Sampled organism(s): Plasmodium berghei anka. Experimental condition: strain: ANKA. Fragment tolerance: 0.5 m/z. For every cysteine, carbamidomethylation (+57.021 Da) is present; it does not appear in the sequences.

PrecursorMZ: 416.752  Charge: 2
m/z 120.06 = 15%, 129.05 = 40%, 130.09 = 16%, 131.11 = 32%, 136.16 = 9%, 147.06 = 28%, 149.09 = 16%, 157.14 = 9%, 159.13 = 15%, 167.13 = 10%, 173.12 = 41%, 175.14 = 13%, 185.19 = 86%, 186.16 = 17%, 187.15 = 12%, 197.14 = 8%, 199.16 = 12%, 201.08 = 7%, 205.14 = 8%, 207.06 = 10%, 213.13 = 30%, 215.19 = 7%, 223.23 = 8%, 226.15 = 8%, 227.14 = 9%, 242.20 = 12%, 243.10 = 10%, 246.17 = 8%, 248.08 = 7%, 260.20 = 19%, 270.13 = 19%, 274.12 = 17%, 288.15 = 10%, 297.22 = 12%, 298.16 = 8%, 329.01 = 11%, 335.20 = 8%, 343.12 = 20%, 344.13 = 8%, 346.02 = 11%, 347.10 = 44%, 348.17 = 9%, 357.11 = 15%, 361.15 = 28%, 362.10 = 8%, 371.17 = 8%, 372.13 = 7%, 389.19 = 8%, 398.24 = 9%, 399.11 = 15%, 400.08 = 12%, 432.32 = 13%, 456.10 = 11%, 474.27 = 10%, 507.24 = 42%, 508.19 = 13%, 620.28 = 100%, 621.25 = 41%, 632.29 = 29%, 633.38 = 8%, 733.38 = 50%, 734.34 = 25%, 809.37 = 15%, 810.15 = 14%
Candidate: VLLCSLK
Posterior probability: 99%
Modified residues: only the fixed ones; Calculated monoisotopic mass: 831.4888 Da; Bond coverage: 6 of 6; Observed mass: 831.489 Da
Ions assigned:
- 129.05: y1-H2O
- 147.06: y1
- 185.19: a2
- 213.13: b2
- 242.20: y2-H2O
- 260.20: y2
- 347.10: y3
- 507.24: y4
- 508.19: y4 13C
- 620.28: y5
- 621.25: y5 13C
- 733.38: y6
- 734.34: y6 13C